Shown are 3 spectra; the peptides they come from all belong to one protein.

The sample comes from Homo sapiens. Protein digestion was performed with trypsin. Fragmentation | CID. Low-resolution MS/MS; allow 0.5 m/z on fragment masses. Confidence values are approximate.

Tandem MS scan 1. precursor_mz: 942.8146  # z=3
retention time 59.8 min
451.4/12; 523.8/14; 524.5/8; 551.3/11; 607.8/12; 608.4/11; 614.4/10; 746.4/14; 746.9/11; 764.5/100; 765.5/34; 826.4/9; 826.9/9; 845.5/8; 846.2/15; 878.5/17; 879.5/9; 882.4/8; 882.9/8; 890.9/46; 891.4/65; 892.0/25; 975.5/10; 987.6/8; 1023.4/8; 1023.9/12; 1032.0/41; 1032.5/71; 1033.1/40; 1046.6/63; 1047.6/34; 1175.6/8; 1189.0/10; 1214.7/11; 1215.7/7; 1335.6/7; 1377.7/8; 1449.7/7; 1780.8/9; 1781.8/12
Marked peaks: y1 = 451.4; y7^2 = 523.8; b7^2 = 551.3; b8^2 = 607.8; b3 = 614.4; b10^2 or y4-H2O = 746.4; y4 = 764.5; y4 M+1 = 765.5; b11^2 = 826.4; y5 = 878.5; y5 M+1 = 879.5; b12^2 = 891.4; b14^2 = 975.5; b6 = 987.6; b15^2 = 1032.0; y7 = 1046.6; y7 M+1 = 1047.6; y8 = 1175.6; b18^2 = 1189.0; b8 = 1214.7; b8 M+1 = 1215.7; y9 = 1335.6; b9 = 1377.7; y10 = 1449.7; b12 = 1780.8; b12 M+1 = 1781.8
Peptide: (+304.21)-AHTPYINIYNC(+57.02)EPANPSEK(+304.21)
Reliability: very high, 99%

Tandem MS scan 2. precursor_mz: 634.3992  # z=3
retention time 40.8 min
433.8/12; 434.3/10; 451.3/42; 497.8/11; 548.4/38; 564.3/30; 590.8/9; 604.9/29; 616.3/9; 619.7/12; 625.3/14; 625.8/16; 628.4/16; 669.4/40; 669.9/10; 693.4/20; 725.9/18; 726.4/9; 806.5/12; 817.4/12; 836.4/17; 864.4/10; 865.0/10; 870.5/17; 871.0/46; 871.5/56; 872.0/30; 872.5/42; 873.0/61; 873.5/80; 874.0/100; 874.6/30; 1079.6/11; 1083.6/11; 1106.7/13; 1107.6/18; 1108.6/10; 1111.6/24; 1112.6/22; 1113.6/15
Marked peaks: b2^2 = 433.8; y1 = 451.3; b3^2 = 497.8; b4^2 = 548.4; y2 = 564.3; b5^2 = 604.9; b6^2 = 669.4; y3 = 693.4; b7^2 = 725.9; y4 = 806.5
Peptide: (+304.21)-K(+304.21)EQTIEIK(+304.21)
Reliability: very high, 99%

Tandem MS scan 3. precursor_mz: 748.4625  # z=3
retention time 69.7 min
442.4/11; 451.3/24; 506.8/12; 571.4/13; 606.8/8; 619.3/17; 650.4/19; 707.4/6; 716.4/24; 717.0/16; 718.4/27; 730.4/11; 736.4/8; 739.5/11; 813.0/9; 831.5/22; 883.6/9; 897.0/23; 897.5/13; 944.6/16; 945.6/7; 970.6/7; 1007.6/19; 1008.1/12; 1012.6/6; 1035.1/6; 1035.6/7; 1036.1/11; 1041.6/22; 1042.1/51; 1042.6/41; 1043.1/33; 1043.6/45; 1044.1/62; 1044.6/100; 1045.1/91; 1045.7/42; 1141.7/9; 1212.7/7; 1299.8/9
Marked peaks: y2^2 = 442.4; y1 = 451.3; y3^2 = 506.8; y4^2 = 571.4; y5^2 = 606.8; b3 = 619.3; y6^2 = 650.4; y7^2 = 707.4; b4 = 718.4; y9^2 = 813.0; b5 = 831.5; y2 = 883.6; b11^2 = 897.0; b6 = 944.6; b6 M+1 = 945.6; y3 = 1012.6; y4 = 1141.7; y5 = 1212.7; y6 = 1299.8
Peptide: (+304.21)-SNIVLLSAEEK(+304.21)K(+304.21)
Reliability: very high, 99%

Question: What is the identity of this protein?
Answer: B-lymphocyte antigen CD20 (MS4A1, P11836).

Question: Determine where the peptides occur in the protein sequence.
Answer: AHTPYINIYNCEPANPSEK (157-175), SNIVLLSAEEKK (225-236), KEQTIEIK (236-243).

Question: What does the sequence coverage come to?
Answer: The coverage comes to 38 of 297 residues, or 13%.